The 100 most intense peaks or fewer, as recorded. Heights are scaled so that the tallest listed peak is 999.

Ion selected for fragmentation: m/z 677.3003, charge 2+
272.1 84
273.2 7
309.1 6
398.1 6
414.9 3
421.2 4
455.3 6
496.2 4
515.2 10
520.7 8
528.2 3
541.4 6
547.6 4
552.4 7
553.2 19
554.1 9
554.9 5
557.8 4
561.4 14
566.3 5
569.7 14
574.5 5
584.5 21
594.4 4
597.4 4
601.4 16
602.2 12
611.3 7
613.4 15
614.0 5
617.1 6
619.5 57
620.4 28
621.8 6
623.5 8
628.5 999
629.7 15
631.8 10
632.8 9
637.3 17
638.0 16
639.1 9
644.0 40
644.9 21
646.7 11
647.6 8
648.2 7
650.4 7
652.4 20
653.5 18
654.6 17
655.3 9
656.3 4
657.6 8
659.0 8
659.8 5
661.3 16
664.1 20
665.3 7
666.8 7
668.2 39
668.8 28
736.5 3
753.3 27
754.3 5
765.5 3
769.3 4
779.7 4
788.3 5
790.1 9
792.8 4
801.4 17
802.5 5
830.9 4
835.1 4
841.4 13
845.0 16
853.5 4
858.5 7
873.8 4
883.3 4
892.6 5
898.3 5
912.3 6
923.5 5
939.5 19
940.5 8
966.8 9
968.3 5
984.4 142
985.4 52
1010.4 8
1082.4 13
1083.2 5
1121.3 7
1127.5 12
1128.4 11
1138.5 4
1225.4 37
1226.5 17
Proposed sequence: KSQAWAEGGS(ph)PR [high, 99%]
Monoisotopic mass: 1352.5874 Da; Intensity explained: 59%; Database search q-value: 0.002; Protein: Junction-mediating and -regulatory protein (Jmy, Q9QXM1); Species: Mus musculus; Stretches of unproven order: K1-W5, A6-S10, P11-R12
Peaks accounted for:
272.1,y2
753.3,y7
664.1,y6-H2O
984.4,b10-H3PO4
628.5,precursor-H3PO4++
668.2,precursor-H2O++
754.3,y7 13C
985.4,b10-H3PO4 13C

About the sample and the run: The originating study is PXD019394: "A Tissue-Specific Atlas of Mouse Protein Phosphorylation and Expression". Sample species: Mus musculus. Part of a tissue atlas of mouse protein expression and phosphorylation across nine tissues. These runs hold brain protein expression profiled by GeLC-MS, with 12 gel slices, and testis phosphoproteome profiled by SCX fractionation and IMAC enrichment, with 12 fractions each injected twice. Conditions of this sample: run type: fraction series; material: testis; extract: phosphopeptides, SCX-IMAC enrichment; fraction: 12. Digestion of the proteins employed trypsin. Setup: LTQ Orbitrap, CID. Fragment m/z values are accurate only to about 0.5.